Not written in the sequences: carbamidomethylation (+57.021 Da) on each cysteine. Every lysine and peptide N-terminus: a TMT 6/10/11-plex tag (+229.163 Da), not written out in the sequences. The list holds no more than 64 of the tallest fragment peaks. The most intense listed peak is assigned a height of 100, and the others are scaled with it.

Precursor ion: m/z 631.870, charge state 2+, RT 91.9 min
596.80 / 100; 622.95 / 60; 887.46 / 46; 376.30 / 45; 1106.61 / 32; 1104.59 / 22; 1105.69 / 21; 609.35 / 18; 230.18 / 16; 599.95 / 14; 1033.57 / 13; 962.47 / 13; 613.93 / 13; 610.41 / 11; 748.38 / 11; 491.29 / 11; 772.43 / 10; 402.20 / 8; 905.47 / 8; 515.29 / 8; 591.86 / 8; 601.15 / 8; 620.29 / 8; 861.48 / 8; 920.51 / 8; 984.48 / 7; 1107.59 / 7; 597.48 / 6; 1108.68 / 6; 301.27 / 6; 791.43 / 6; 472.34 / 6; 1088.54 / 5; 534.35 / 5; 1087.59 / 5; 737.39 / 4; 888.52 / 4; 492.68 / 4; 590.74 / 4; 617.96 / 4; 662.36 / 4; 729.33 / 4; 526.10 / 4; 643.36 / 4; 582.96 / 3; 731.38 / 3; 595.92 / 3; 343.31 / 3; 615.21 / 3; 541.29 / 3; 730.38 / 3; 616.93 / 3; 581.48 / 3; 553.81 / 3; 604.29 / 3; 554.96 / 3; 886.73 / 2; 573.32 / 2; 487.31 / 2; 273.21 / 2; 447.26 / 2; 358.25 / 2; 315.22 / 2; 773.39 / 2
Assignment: LEEQSAK
Chance of being right: 0.99
Modified residues: only the fixed ones; Formula: C49[13C]8H97N11[15N]2O18; Bonds covered: 6 of 6; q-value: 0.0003; Source protein: Zinc finger ZZ-type and EF-hand domain containing 1 (Zzef1, D3ZG78); Position in protein: 2533-2539; Protein's organism: Rattus norvegicus; Neutral mass: 1261.725 Da
Fragment ions:
y1 +K: 376.30
y2 +A: 447.26
y3 +S: 534.35
y4 +Q: 662.36
y5 +E: 791.43
y6 +E: 920.51
b1 +L: 343.31
b2 +E: 472.34
b4 +EQ: 729.33
b6 +SA: 887.46
y1-H2O: 358.25
a1: 315.22
a3: 573.32
p-H2O++: 622.95
b6 isotope: 888.52

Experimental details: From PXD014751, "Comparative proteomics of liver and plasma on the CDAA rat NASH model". Sample species: Rattus norvegicus. Sample conditions: strain: Han Wistar (RjHan:WI); time: 12 weeks on diet; diet: CDAA and CSAA animals mixed in one TMT plex. Enzymatic digestion was performed using trypsin. Instrument: Orbitrap Fusion Lumos, CID. MS2 resolution: low (0.5 m/z tolerance).